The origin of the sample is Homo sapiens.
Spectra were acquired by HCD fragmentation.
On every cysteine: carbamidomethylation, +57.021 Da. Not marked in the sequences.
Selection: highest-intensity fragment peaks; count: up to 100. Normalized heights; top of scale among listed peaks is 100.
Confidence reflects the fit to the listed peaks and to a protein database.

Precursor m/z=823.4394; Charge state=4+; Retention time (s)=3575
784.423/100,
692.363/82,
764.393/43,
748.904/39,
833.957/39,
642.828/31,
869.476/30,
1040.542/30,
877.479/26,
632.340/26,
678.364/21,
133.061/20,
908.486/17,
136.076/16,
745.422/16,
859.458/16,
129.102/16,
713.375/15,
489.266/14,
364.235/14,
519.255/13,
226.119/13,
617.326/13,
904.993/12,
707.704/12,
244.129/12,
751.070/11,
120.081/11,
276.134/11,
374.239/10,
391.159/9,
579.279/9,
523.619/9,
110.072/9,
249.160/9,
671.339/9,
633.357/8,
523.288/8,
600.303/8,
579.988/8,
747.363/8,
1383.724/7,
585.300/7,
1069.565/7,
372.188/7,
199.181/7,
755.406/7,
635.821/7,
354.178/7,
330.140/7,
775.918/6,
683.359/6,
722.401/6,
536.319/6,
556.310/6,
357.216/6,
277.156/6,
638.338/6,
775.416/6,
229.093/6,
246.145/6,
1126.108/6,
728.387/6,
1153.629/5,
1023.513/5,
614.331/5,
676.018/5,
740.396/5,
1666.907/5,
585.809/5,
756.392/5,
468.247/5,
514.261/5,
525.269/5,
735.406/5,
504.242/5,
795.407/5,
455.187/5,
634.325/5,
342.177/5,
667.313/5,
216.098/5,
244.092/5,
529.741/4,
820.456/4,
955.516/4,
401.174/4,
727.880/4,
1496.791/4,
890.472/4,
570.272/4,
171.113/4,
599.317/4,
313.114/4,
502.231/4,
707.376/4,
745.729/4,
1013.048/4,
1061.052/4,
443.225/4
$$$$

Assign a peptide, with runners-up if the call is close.
ILHTAWHPVDNVIAVAATNNLYIFQDKIN (confidence 99%)

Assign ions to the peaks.
133.061	y1 +N
246.145	y2 +I
374.239	y3 +K
489.266	y4 +D
617.326	y5 +Q
764.393	y6 +F
877.479	y7 +I
1040.542	y8 +Y
1153.629	y9 +L
364.235	b3 +ILH
536.319	b5 +TA
722.401	b6 +W
859.458	b7 +H
585.809	b10^2 +PVD
642.828	b11^2 +N
1383.724	b12 +V
692.363	b12^2
1496.791	b13 +I
748.904	b13^2
784.423	b14^2 +A
523.288	b14^3
1666.907	b15 +V
833.957	b15^2
556.310	b15^3
869.476	b16^2 +A
579.988	b16^3
904.993	b17^2 +A
955.516	b18^2 +T
1069.565	b20^2 +NN
713.375	b20^3
1126.108	b21^2 +L
751.070	b21^3
357.216	y3-NH3
599.317	y5-H2O
600.303	y5-NH3
747.363	y6-NH3
1023.513	y8-NH3
683.359	b12-H2O^2
740.396	b13-NH3^2
775.416	b14-H2O^2
199.181	a2
171.113	internal AV
216.098	internal TN
229.093	internal NN
244.092	internal QD
244.129	internal DK
249.160	internal LY-CO
276.134	internal FQ
277.156	internal LY
330.140	internal TNN
342.177	internal NNL
372.188	internal QDK
391.159	internal FQD
443.225	internal TNNL
504.242	internal IFQD
519.255	internal FQDK
525.269	internal PVDNV
110.072	immonium H
120.081	immonium F
136.076	immonium Y
523.619	b14^3 iso1
775.918	b14-H2O^2 iso1